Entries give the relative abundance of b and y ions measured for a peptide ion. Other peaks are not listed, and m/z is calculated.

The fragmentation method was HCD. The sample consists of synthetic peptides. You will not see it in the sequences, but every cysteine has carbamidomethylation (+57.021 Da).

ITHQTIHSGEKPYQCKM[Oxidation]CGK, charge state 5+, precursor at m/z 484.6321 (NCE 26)
147.113 : 13.1 "y1"
204.134 : 9.3 "y2"
215.139 : 68.8 "b2"
291.156 : 6.3 "b5++"
352.198 : 16.6 "b3"
364.165 : 16.0 "y3"
396.505 : 55.9 "y9+++"
416.227 : 14.9 "b7++"
464.196 : 12.1 "y7++"
498.256 : 9.5 "b13+++"
511.200 : 17.4 "y4"
530.235 : 70.8 "y13+++"
545.728 : 12.6 "y8++"
575.922 : 100.0 "y14+++"
581.304 : 28.5 "b5"
594.254 : 43.4 "y9++"
616.823 : 20.8 "b11++"
647.299 : 10.2 "y16+++"
689.985 : 27.9 "y17+++"
694.388 : 16.3 "b6"
751.333 : 11.3 "y12++"
794.849 : 23.6 "y13++"

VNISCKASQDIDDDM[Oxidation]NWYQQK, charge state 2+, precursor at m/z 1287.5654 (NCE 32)
147.113 : 11.1 "y1"
214.119 : 81.2 "b2"
275.171 : 36.3 "y2"
327.203 : 30.8 "b3"
403.230 : 38.0 "y3"
414.235 : 17.5 "b4"
566.293 : 100.0 "y4"
574.265 : 20.3 "b5"
702.360 : 19.0 "b6"
752.373 : 39.4 "y5"
773.397 : 79.2 "b7"
860.429 : 23.2 "b8"
866.416 : 26.0 "y6"
988.488 : 26.8 "b9"
1000.936 : 6.2 "y16++"
1013.451 : 32.6 "y7"
1080.952 : 8.4 "y17++"
1103.515 : 36.7 "b10"
1124.468 : 7.1 "y18++"
1128.478 : 30.6 "y8"
1181.010 : 9.1 "y19++"
1216.599 : 20.8 "b11"
1243.505 : 22.1 "y9"
1331.626 : 19.0 "b12"
1358.532 : 28.1 "y10"
1446.653 : 18.6 "b13"
1471.616 : 15.3 "y11"
1561.680 : 12.8 "b14"
1586.643 : 16.3 "y12"
1801.733 : 15.0 "y14"
1872.771 : 13.2 "y15"

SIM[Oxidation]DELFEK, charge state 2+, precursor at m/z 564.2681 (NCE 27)
147.113 : 7.6 "y1"
201.123 : 40.5 "b2"
276.155 : 7.1 "y2"
348.159 : 10.0 "b3"
423.224 : 12.3 "y3"
463.186 : 1.8 "b4"
464.210 : 38.8 "y7++"
520.752 : 14.6 "y8++"
536.308 : 7.8 "y4"
592.228 : 2.6 "b5"
665.350 : 8.1 "y5"
705.312 : 1.5 "b6"
780.377 : 34.1 "y6"
852.381 : 0.7 "b7"
927.413 : 100.0 "y7"
981.423 : 0.5 "b8"
1040.497 : 0.3 "y8"

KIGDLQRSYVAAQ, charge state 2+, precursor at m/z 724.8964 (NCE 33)
147.076 : 100.0 "y1"
218.114 : 6.0 "y2"
242.186 : 1.6 "b2"
328.192 : 4.4 "b6++"
414.235 : 2.1 "b4"
449.759 : 0.5 "b8++"
531.291 : 3.3 "b9++"
580.825 : 5.7 "b10++"
616.343 : 4.7 "b11++"
651.862 : 6.0 "b12++"
655.377 : 0.7 "b6"
794.416 : 1.2 "y7"
922.474 : 1.3 "y8"
1035.558 : 2.3 "y9"
1061.574 : 2.6 "b9"
1160.642 : 2.2 "b10"
1207.607 : 7.1 "y11"
1231.679 : 2.0 "b11"
1320.691 : 3.3 "y12"

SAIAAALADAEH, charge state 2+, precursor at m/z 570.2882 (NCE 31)
156.077 : 100.0 "y1"
159.076 : 30.8 "b2"
272.160 : 88.7 "b3"
285.119 : 21.0 "y2"
328.156 : 2.4 "y6++"
343.198 : 38.4 "b4"
356.156 : 28.2 "y3"
363.674 : 1.5 "y7++"
399.193 : 1.0 "y8++"
414.235 : 23.3 "b5"
434.712 : 1.1 "y9++"
471.183 : 33.0 "y4"
485.272 : 21.4 "b6"
491.254 : 2.8 "y10++"
542.221 : 68.1 "y5"
598.356 : 3.8 "b7"
655.305 : 56.4 "y6"
726.342 : 71.4 "y7"
797.379 : 80.9 "y8"
868.416 : 89.9 "y9"
981.500 : 8.4 "y10"

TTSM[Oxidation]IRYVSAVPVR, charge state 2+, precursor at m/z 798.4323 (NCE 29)
175.119 : 100.0 "y1"
371.240 : 54.9 "y3"
437.170 : 6.5 "b4"
470.309 : 12.2 "y4"
523.809 : 11.7 "y9++"
541.346 : 8.2 "y5"
580.351 : 17.5 "y10++"
628.378 : 28.5 "y6"
697.385 : 5.1 "y12++"
706.355 : 7.8 "b6"
727.446 : 19.7 "y7"
890.509 : 40.6 "y8"
1126.556 : 10.7 "b10"
1225.625 : 49.2 "b11"
1393.762 : 7.0 "y12"
1421.746 : 24.0 "b13"

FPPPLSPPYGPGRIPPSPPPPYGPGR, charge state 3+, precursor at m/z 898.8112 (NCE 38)
175.119 : 20.6 "y1"
245.128 : 37.0 "b2"
342.181 : 6.3 "b3"
372.195 : 6.0 "y7++"
420.722 : 5.4 "y8++"
469.248 : 7.2 "y9++"
609.817 : 10.9 "y12++"
646.331 : 11.7 "y6"
743.383 : 13.9 "y7"
821.447 : 13.0 "y16++"
840.436 : 14.6 "y8"
849.957 : 12.4 "y17++"
931.489 : 5.8 "y18++"
937.489 : 27.9 "y9"
980.015 : 38.5 "y19++"
1028.542 : 88.0 "y20++"
1072.058 : 37.4 "y21++"
1073.578 : 5.5 "b21++"
1121.574 : 8.6 "y11"
1128.600 : 18.2 "y22++"
1177.126 : 68.8 "y23++"
1218.627 : 48.1 "y12"
1225.653 : 100.0 "y24++"
1331.711 : 11.2 "y13"

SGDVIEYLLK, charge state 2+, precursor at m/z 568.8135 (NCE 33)
145.061 : 25.3 "b2"
147.113 : 9.4 "y1"
260.088 : 100.0 "b3"
260.197 : 17.3 "y2"
333.197 : 0.1 "y5++"
359.156 : 15.2 "b4"
373.281 : 10.0 "y3"
389.739 : 1.3 "y6++"
439.273 : 0.5 "y7++"
472.240 : 1.6 "b5"
525.297 : 0.2 "y9++"
536.344 : 15.2 "y4"
601.283 : 0.7 "b6"
665.387 : 27.3 "y5"
764.346 : 0.7 "b7"
778.471 : 44.7 "y6"
877.539 : 10.3 "y7"
992.566 : 6.8 "y8"
1049.588 : 2.8 "y9"

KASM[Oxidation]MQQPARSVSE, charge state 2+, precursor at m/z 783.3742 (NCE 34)
148.060 : 4.5 "y1"
200.139 : 15.9 "b2"
235.092 : 13.3 "y2"
287.171 : 8.2 "b3"
434.207 : 2.5 "b4"
501.254 : 4.5 "y9++"
565.247 : 5.1 "b5"
573.281 : 9.7 "b10++"
577.294 : 10.3 "y5"
616.797 : 10.2 "b11++"
648.331 : 5.0 "y6"
666.332 : 15.4 "b12++"
693.306 : 8.4 "b6"
709.848 : 9.1 "b13++"
745.384 : 100.0 "y7"
821.364 : 14.5 "b7"
873.442 : 27.4 "y8"
989.454 : 2.2 "b9"
1001.501 : 25.2 "y9"
1132.542 : 19.4 "y10"
1366.609 : 9.2 "y12"
1437.646 : 4.7 "y13"

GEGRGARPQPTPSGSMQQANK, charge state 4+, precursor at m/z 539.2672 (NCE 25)
147.113 : 6.9 "y1"
261.156 : 11.1 "y2"
332.193 : 13.2 "y3"
360.179 : 12.6 "y6++"
369.860 : 14.4 "b11+++"
431.222 : 4.5 "b13+++"
432.206 : 4.3 "y8++"
455.236 : 14.9 "b9++"
460.251 : 22.7 "y4"
479.239 : 6.8 "b15+++"
522.920 : 3.7 "b16+++"
524.248 : 9.5 "y10++"
554.286 : 45.5 "b11++"
565.606 : 3.8 "b17+++"
588.310 : 44.8 "y5"
608.292 : 3.9 "b18+++"
631.971 : 5.9 "b19+++"
646.329 : 25.1 "b13++"
674.839 : 48.9 "b14++"
718.355 : 100.0 "b15++"
719.350 : 41.8 "y6"
783.876 : 23.7 "b16++"
806.383 : 4.7 "y7"
847.905 : 6.8 "b17++"
863.404 : 4.6 "y8"
1047.489 : 3.4 "y10"

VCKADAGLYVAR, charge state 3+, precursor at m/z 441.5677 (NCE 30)
173.116 : 0.7 "y3++"
175.119 : 16.2 "y1"
246.156 : 26.7 "y2"
254.648 : 9.5 "y4++"
260.106 : 4.7 "b2"
287.636 : 0.9 "b5++"
311.190 : 0.7 "y5++"
345.224 : 56.7 "y3"
351.666 : 2.0 "b7++"
459.238 : 2.9 "b4"
508.288 : 100.0 "y4"
532.298 : 6.4 "y10++"
574.265 : 3.8 "b5"
612.314 : 12.1 "y11++"
621.372 : 11.8 "y5"
645.302 : 2.8 "b6"
678.393 : 11.5 "y6"
702.324 : 19.7 "b7"
749.430 : 6.4 "y7"
815.408 : 9.2 "b8"
864.457 : 6.6 "y8"
935.495 : 15.0 "y9"

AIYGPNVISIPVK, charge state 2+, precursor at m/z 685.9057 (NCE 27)
147.113 : 11.9 "y1"
185.128 : 51.4 "b2"
246.181 : 3.2 "y2"
343.234 : 100.0 "y3"
348.192 : 13.1 "b3"
405.213 : 14.4 "b4"
435.276 : 0.3 "y8++"
456.318 : 10.0 "y4"
483.803 : 85.9 "y9++"
502.266 : 0.5 "b5"
512.313 : 18.6 "y10++"
543.350 : 30.0 "y5"
593.845 : 90.2 "y11++"
650.387 : 3.4 "y12++"
656.434 : 55.8 "y6"
715.377 : 7.3 "b7"
755.503 : 12.1 "y7"
828.461 : 4.5 "b8"
869.545 : 6.8 "y8"
915.493 : 2.6 "b9"
966.598 : 47.0 "y9"
1023.620 : 67.7 "y10"
1028.578 : 2.6 "b10"
1186.683 : 46.4 "y11"

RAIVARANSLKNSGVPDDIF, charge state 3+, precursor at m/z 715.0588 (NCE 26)
166.086 : 5.3 "y1"
279.170 : 2.8 "y2"
470.278 : 0.9 "b9++"
526.820 : 2.9 "b10++"
590.867 : 4.0 "b11++"
606.277 : 29.7 "y5"
647.889 : 3.0 "b12++"
691.405 : 1.0 "b13++"
705.345 : 1.0 "y6"
719.916 : 5.7 "b14++"
769.450 : 100.0 "b15++"
875.490 : 2.5 "b17++"
933.003 : 13.4 "b18++"
989.545 : 2.8 "b19++"

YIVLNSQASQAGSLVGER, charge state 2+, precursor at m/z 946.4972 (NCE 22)
175.119 : 14.6 "y1"
277.155 : 46.3 "b2"
304.162 : 6.5 "y2"
361.183 : 100.0 "y3"
376.223 : 64.1 "b3"
460.251 : 33.3 "y4"
489.307 : 23.4 "b4"
573.336 : 20.3 "y5"
603.350 : 22.1 "b5"
645.326 : 3.9 "y13++"
660.367 : 16.5 "y6"
690.382 : 14.3 "b6"
702.347 : 8.0 "y14++"
717.389 : 63.9 "y7"
758.889 : 61.3 "y15++"
788.426 : 58.5 "y8"
808.424 : 62.4 "y16++"
818.441 : 15.6 "b7"
889.478 : 26.4 "b8"
916.485 : 30.8 "y9"
976.510 : 9.0 "b9"
1003.517 : 92.6 "y10"
1074.554 : 73.7 "y11"
1104.568 : 15.3 "b10"
1175.605 : 24.2 "b11"
1202.612 : 33.0 "y12"
1232.627 : 6.9 "b12"
1289.644 : 61.9 "y13"
1319.659 : 5.7 "b13"
1403.687 : 77.3 "y14"
1432.743 : 6.7 "b14"
1516.771 : 38.0 "y15"
1531.812 : 28.1 "b15"
1588.833 : 1.6 "b16"
1615.840 : 12.4 "y16"
1717.875 : 4.9 "b17"